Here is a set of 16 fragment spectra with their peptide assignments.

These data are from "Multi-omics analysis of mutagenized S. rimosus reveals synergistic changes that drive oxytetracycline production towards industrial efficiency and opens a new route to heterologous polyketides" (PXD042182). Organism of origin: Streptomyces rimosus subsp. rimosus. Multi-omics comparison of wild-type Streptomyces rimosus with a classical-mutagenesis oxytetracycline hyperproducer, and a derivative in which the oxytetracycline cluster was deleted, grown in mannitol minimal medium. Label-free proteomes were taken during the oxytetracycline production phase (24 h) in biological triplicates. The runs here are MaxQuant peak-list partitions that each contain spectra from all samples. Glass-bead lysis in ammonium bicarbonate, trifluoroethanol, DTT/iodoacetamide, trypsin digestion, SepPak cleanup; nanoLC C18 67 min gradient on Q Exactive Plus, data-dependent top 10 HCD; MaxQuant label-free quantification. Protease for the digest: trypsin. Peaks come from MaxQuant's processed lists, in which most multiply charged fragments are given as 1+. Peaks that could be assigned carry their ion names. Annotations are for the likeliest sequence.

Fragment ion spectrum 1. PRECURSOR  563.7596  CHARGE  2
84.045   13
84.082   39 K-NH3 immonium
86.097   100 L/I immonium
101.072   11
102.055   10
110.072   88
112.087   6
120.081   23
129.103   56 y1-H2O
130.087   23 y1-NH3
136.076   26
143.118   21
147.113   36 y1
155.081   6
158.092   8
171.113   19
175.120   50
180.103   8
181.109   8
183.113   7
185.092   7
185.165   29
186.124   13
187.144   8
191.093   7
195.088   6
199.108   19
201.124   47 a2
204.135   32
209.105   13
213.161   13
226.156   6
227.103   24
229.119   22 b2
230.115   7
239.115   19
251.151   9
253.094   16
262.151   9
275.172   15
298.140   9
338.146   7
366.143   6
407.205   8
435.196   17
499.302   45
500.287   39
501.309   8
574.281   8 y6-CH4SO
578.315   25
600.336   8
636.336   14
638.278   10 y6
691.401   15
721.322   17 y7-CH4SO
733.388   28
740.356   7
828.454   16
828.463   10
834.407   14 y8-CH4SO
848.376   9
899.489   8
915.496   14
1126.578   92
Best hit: DIIM[Oxidation]ASDM[Oxidation]AK
Estimated probability: 90%

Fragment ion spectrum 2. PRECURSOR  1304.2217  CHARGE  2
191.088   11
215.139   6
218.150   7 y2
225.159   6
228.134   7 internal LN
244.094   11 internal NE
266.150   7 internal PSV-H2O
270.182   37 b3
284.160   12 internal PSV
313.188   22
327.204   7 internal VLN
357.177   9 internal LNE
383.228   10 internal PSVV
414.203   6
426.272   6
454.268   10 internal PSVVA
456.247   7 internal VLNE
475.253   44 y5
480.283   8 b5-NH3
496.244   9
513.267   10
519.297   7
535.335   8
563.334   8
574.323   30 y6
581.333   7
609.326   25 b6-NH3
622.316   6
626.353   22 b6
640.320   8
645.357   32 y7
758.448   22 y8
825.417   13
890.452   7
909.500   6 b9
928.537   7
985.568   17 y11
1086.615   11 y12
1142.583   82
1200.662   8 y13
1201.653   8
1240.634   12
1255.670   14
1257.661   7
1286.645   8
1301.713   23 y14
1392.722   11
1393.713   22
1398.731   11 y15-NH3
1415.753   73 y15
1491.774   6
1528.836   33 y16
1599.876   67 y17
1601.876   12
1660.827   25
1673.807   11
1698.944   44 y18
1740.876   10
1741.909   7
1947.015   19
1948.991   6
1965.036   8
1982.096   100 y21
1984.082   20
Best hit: GIVLNEPSVVAINTNTGGILAVGAEAK
Estimated probability: 99%

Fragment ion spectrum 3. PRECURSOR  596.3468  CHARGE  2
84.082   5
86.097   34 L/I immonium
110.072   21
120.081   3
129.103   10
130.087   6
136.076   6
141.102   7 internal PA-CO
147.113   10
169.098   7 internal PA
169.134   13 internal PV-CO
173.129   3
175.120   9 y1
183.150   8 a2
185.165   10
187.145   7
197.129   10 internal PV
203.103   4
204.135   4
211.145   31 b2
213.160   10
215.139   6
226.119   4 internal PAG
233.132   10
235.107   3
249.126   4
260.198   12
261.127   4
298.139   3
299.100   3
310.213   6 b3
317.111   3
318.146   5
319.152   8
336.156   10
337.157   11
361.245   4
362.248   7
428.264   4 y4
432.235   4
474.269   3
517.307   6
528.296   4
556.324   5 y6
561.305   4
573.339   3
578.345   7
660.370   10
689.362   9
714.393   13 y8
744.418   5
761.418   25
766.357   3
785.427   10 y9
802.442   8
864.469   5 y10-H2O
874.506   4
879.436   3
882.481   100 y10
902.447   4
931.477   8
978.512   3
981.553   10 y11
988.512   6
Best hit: IPVPAGTGAPVGR
Estimated probability: 99%

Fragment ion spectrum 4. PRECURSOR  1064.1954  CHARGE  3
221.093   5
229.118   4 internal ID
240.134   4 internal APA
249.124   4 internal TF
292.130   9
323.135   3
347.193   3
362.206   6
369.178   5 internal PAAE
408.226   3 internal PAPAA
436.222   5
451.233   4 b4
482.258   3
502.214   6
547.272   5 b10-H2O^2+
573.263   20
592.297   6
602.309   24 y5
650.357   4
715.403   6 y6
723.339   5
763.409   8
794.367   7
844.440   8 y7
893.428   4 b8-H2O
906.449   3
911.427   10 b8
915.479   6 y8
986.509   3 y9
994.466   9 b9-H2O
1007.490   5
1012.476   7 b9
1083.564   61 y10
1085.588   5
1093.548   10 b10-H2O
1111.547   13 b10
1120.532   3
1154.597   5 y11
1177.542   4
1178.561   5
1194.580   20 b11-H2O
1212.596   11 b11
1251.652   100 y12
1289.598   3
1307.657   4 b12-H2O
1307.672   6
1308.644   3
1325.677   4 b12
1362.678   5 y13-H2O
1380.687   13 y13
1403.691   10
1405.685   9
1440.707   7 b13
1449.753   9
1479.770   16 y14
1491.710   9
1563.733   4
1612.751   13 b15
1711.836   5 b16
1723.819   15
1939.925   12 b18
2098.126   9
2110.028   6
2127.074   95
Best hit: VHVDPDTFTVTIDGDVVEPAPAAELPMAQR
Estimated probability: 99%

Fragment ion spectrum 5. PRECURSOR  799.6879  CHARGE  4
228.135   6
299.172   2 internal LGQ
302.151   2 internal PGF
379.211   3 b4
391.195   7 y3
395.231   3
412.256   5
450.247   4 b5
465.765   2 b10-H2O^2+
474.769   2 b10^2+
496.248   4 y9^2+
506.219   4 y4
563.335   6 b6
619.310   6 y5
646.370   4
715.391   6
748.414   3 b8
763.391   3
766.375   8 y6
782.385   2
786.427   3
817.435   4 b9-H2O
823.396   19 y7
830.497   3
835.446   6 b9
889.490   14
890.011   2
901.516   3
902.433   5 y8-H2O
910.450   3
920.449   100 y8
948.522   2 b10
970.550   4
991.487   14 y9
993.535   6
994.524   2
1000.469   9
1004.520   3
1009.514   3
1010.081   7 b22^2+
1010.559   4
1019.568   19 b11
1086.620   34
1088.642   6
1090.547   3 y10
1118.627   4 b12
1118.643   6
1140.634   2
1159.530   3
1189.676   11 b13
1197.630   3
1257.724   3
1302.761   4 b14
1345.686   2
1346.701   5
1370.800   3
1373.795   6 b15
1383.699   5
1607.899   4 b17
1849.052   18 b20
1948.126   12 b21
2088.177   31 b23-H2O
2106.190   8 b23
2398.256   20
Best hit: AAVHALGQSLAVALAPHGIAVASVAPGFIDTDR
Estimated probability: 99%

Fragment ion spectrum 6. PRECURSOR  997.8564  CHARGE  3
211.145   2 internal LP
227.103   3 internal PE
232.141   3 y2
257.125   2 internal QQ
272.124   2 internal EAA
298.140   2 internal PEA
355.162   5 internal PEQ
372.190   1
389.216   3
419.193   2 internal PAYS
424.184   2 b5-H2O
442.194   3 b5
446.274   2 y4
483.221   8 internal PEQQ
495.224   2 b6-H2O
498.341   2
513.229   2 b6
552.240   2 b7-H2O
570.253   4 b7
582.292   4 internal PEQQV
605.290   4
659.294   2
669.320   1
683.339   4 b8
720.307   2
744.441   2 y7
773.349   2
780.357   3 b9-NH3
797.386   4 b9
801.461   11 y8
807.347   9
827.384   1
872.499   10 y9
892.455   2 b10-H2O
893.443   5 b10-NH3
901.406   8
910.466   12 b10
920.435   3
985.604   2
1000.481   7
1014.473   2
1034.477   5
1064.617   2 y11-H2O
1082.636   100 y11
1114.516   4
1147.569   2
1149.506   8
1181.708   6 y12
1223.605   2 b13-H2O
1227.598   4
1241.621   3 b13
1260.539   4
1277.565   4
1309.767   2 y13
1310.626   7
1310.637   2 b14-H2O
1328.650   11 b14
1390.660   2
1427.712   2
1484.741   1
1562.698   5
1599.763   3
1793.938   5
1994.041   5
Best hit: SGPEAAGLNLPAYSPEQQVPLAGGQITIGR
Estimated probability: 99%

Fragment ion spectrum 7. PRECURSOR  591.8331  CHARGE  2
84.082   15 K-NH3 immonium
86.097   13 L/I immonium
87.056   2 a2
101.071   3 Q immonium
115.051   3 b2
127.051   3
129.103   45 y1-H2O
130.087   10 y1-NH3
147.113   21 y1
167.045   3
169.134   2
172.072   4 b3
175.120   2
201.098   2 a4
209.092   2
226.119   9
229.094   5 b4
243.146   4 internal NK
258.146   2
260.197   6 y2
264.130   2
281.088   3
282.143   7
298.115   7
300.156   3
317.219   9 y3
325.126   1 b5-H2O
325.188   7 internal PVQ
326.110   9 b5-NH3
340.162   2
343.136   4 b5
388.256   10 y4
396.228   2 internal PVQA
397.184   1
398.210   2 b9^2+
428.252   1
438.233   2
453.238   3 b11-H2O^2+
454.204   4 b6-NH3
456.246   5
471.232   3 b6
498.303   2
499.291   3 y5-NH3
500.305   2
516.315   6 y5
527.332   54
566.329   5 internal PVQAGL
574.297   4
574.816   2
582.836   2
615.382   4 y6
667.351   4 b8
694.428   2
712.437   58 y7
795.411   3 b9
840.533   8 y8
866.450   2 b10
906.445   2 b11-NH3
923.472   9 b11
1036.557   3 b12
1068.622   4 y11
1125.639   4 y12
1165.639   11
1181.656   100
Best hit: GGGGNKPVQAGLK
Estimated probability: 99%

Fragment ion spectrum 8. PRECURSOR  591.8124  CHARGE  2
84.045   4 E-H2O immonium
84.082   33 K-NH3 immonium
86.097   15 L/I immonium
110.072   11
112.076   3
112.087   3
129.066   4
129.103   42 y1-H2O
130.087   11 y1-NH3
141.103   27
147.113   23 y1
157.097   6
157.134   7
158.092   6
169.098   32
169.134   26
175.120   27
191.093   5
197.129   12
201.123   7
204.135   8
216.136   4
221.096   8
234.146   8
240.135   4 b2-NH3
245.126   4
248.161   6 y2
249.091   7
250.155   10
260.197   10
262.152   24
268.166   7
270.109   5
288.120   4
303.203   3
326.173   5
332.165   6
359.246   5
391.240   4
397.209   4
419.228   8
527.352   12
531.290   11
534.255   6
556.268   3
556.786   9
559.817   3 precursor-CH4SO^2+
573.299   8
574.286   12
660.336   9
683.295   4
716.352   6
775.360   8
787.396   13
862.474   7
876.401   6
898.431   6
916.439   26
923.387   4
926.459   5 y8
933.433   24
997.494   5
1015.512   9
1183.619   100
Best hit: KQIM[Oxidation]AEFATK
Estimated probability: 90%

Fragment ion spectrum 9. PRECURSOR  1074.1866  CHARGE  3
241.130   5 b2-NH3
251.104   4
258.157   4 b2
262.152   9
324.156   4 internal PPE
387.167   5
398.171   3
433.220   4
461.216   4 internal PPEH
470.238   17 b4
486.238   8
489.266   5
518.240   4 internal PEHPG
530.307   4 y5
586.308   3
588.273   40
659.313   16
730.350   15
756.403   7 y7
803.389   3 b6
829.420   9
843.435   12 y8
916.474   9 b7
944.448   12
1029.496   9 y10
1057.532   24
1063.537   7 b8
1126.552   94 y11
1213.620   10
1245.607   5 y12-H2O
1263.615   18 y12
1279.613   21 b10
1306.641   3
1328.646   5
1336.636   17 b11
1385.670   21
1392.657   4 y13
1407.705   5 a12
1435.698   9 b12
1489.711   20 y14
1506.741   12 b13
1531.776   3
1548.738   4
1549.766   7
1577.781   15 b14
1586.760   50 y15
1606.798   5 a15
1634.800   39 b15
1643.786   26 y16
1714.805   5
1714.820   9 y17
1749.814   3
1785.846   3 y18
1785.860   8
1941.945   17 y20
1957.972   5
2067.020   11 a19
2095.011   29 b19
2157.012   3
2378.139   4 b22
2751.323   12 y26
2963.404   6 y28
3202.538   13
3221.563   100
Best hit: TRPDWFLFTDGVAAGPPEHPGESPEQVGAR
Estimated probability: 99%

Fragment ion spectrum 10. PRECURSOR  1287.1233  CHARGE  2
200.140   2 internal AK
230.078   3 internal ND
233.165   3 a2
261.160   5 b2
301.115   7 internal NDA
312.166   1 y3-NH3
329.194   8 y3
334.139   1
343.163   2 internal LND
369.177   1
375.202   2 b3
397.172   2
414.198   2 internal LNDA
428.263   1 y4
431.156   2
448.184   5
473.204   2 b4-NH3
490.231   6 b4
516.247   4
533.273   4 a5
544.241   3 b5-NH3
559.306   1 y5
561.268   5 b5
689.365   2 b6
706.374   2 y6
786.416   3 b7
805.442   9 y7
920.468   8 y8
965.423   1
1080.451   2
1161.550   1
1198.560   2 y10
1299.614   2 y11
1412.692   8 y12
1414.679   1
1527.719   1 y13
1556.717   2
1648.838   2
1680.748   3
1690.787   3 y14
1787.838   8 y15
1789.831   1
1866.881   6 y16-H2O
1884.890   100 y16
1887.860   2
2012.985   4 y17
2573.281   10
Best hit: FLNDAKPPYDLTYDDVFMVPGR
Estimated probability: 99%

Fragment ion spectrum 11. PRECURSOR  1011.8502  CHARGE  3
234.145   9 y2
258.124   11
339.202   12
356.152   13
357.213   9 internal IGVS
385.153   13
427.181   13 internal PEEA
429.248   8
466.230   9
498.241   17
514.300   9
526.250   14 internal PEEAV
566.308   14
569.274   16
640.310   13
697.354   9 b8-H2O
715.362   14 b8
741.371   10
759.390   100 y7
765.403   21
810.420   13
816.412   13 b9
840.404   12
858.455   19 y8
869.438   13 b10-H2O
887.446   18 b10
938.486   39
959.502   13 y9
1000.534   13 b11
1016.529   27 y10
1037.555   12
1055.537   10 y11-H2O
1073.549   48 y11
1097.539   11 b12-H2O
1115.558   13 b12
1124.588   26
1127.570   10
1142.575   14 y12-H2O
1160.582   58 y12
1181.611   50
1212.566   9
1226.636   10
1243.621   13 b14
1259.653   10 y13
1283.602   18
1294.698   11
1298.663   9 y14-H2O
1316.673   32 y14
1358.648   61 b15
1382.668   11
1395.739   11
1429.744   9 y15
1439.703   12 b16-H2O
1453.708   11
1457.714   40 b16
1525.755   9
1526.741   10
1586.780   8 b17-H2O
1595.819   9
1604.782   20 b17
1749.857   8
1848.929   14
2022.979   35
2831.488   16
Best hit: AGLSGSLETALDGADVFIGVSGGTVPEEAVSK
Estimated probability: 99%

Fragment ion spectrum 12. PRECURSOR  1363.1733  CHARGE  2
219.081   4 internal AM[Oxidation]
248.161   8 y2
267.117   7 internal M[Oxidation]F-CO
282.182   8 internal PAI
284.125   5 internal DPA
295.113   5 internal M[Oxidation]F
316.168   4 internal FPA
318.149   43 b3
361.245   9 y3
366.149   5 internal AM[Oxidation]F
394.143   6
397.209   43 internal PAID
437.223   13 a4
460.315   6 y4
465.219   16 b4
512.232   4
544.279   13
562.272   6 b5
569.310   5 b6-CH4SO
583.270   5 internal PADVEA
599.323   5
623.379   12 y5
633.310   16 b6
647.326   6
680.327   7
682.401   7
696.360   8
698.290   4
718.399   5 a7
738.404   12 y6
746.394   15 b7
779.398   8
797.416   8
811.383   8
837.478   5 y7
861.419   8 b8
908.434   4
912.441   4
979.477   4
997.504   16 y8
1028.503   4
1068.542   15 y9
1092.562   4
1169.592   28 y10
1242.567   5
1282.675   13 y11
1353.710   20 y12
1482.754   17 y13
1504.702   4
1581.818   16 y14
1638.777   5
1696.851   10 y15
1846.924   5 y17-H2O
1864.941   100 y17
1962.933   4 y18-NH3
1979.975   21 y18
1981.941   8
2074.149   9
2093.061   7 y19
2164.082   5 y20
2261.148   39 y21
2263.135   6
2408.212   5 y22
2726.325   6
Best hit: VAM[Oxidation]FPAIDPADVEALTAC[Carbamidomethyl]VDYVITK
Estimated probability: 99%

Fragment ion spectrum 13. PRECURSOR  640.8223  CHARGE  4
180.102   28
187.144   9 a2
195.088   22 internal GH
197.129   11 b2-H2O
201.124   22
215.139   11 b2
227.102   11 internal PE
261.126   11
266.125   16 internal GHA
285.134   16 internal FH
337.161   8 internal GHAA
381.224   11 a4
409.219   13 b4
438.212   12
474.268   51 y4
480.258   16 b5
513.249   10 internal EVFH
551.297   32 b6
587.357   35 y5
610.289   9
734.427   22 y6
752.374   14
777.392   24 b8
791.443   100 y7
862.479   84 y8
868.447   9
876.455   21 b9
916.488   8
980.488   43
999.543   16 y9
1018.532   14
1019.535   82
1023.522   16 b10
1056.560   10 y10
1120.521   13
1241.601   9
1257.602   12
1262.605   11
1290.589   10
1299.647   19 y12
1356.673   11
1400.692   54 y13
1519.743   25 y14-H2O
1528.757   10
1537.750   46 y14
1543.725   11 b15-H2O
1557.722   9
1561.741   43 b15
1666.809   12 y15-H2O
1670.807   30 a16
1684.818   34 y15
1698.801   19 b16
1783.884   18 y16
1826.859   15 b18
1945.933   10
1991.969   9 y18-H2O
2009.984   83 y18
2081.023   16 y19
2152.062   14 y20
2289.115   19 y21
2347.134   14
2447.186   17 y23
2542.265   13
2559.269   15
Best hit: LTGHAAPEVFHTNEGHAGFLGLER
Estimated probability: 99%

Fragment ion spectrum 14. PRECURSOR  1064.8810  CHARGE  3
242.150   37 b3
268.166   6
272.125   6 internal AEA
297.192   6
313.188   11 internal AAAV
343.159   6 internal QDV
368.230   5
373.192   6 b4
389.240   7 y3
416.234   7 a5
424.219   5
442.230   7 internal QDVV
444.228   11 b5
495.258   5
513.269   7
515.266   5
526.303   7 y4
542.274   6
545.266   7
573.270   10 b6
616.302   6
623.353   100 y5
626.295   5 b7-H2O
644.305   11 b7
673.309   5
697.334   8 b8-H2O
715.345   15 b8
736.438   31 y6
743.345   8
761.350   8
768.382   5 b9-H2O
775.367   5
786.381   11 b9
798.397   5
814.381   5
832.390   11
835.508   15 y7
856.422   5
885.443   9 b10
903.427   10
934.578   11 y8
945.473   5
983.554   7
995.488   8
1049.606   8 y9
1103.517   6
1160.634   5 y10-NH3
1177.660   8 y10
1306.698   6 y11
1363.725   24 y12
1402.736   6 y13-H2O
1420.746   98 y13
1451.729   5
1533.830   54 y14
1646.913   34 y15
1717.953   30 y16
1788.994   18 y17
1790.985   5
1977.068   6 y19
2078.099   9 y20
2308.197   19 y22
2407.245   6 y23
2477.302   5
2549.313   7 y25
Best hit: GLAMAEAAAVTETGMAALLGGEQDVVLPHLEK
Estimated probability: 99%

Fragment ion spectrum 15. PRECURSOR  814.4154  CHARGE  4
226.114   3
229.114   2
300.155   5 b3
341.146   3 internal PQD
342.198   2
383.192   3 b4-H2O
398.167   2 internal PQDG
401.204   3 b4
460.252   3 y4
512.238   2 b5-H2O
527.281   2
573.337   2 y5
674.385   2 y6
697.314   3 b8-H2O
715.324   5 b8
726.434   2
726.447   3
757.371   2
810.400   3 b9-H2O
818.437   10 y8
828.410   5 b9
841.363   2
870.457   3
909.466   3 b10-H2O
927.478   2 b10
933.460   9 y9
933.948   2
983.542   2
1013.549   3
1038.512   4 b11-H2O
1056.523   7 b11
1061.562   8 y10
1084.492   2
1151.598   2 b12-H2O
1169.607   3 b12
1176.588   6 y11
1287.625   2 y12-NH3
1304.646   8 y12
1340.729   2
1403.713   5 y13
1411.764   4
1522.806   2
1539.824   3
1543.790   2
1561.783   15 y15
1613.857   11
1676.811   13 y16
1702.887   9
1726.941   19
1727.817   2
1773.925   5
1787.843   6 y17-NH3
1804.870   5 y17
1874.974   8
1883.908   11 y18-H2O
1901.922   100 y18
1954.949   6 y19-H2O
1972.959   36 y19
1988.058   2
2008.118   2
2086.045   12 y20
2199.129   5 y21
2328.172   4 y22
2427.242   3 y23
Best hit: DALTEGGAIVELIAPQDGTVQDKDGSTLAVDR
Estimated probability: 99%

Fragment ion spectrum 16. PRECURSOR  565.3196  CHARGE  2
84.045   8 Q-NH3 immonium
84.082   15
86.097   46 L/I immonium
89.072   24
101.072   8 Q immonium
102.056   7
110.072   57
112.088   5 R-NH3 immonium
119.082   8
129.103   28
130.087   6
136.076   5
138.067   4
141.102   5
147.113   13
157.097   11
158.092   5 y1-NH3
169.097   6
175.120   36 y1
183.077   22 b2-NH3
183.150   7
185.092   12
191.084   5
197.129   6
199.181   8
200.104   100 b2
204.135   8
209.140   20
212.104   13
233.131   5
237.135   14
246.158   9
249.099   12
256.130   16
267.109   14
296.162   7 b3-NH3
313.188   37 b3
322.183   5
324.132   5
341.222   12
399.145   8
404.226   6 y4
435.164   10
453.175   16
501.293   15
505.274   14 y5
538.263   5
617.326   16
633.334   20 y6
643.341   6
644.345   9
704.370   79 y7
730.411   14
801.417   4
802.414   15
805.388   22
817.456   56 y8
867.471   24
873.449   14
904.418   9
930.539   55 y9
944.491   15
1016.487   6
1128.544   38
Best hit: AQLIAQTATGR
Estimated probability: 99%